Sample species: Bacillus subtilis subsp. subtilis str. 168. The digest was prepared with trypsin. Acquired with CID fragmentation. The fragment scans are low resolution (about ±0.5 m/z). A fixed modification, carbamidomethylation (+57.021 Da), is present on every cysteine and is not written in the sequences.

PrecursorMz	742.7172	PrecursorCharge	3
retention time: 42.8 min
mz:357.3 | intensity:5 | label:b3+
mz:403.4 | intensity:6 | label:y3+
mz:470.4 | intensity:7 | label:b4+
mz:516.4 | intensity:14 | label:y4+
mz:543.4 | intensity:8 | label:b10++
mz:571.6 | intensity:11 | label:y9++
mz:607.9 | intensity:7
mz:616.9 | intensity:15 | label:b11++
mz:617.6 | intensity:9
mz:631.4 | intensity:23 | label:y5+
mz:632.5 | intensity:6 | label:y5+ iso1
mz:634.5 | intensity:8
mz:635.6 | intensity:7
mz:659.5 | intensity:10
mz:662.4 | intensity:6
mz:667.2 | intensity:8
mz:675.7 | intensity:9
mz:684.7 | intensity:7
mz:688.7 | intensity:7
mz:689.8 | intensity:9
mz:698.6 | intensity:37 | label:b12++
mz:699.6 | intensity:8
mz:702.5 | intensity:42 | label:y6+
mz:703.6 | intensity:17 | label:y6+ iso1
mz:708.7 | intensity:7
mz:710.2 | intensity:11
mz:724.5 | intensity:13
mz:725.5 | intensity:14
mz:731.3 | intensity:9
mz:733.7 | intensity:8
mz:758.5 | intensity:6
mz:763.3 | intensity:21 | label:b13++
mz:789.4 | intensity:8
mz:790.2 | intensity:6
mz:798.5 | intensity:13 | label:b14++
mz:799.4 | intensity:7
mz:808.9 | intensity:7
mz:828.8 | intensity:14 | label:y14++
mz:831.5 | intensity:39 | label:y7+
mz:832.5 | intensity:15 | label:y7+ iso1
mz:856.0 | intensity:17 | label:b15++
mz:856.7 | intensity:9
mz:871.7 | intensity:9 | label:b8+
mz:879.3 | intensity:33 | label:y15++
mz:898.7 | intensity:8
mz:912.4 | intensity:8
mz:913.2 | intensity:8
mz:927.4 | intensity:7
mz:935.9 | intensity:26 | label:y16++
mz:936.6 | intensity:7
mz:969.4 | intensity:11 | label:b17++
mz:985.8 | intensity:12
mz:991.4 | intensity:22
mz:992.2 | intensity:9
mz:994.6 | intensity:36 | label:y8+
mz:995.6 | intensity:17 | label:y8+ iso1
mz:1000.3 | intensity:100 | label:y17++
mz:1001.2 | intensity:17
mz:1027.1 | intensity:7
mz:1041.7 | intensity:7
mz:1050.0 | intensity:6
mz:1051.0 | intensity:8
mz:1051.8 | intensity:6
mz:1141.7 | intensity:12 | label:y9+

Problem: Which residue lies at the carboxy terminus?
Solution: R = arginine.

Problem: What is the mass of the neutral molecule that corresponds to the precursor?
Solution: 2225.130 Da, calculated as (m/z − 1.00728) × 3.

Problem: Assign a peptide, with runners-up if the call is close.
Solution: VKEITGKDLTFYEADLLDR
Confidence: 90%
Could also be: -

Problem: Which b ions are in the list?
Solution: b3, b4, b8, b10, b11, b12, b13, b14, b15 and b17.

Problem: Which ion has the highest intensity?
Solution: m/z 1000.3 corresponds to y17++, i.e. the last 17 residues (EITGKDLTFYEADLLDR), charge 2+.